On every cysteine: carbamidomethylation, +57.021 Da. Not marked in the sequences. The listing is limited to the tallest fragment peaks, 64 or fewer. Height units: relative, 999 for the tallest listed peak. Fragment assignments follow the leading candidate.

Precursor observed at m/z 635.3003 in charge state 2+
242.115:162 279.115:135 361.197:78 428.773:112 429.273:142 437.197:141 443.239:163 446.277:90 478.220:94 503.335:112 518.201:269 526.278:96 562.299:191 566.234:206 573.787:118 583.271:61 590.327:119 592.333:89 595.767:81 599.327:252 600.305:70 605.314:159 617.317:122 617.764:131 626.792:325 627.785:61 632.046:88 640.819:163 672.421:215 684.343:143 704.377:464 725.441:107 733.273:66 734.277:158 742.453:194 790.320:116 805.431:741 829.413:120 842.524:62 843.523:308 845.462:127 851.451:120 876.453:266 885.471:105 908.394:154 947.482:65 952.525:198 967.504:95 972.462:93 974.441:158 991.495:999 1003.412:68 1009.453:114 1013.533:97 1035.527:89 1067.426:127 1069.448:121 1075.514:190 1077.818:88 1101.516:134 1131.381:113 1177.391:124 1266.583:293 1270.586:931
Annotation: 991.495 [y10]; 805.431 [y8]; 704.377 [y7]; 626.792 [precursor-17^2+]; 876.453 [y9]; 566.234 [b5]; 974.441 [y10-17]; 279.115 [b2]; 590.327 [y6]; 446.277 [y4]
Possible identities:
1. MFDATNSGAISR [0.99]
Chemical formula: C52H84N16O19S
Precursor error: +3.2 ppm
Matched intensity: 31%
Bond coverage: 6 of 11
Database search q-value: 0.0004
Order not fixed by the main ion series: M1-F2, S7-G8, A9-R12

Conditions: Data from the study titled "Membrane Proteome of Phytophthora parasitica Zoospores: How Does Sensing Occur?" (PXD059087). The sample analysed here came from Phytophthora nicotianae. Recorded for this sample: material: zoospore flagella membrane fraction; time: zoospore stage; medium: V8 liquid medium, then 2% water agar for 7 days, zoospores released in water; extract: membrane-enriched (Mem-PER), SDS-PAGE gel band in-gel tryptic digest. Proteins were subjected to digestion with trypsin. Instrument used: timsTOF Pro.